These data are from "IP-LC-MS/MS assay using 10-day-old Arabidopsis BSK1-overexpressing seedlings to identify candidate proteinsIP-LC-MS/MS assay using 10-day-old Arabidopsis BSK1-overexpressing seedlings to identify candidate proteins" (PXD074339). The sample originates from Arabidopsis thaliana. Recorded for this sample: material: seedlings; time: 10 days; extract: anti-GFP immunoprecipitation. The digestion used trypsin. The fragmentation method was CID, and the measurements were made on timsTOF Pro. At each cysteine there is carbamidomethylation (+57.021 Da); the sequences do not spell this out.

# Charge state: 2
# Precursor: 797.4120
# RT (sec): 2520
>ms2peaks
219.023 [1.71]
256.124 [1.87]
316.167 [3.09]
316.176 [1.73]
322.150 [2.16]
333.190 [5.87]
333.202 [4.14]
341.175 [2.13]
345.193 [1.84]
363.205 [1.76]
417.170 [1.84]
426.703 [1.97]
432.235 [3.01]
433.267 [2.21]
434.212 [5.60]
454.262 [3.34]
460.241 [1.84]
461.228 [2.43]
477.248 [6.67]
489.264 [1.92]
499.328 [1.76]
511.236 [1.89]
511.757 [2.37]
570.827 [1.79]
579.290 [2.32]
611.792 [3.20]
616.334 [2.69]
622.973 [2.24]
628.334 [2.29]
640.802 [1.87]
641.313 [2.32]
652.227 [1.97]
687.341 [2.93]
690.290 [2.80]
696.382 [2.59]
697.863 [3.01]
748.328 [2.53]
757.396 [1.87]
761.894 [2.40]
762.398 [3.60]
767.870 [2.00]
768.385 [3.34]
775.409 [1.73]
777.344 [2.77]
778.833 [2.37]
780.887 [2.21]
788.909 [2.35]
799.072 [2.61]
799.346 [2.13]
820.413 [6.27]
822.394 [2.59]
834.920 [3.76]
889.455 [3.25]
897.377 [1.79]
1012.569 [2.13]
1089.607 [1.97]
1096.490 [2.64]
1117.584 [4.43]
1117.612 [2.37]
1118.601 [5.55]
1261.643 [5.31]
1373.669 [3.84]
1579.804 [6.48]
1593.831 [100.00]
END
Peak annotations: y2-NH3 316.167 | y2 333.190 | b3-H2O 345.193 | b3 363.205 | b4 477.248 | y11²⁺ 697.863 | b7-NH3 757.396 | y12²⁺ 761.894 | y12²⁺ 13C 762.398 | precursor-NH3²⁺ 788.909 | y6 820.413 | b8 889.455 | y9 1117.584 | b11 1261.643 | precursor 1593.831
Candidates: {"AKYNPSIDCLVWK": "secure"}
PTMs: only the fixed ones; Calculated mass: 1592.8021 Da; Precursor mass error: +4.6 ppm; Share of listed intensity explained: 54%; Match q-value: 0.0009; Species: Arabidopsis thaliana; Residues whose order the peaks leave open: P5-I7, C9-V11, W12-K13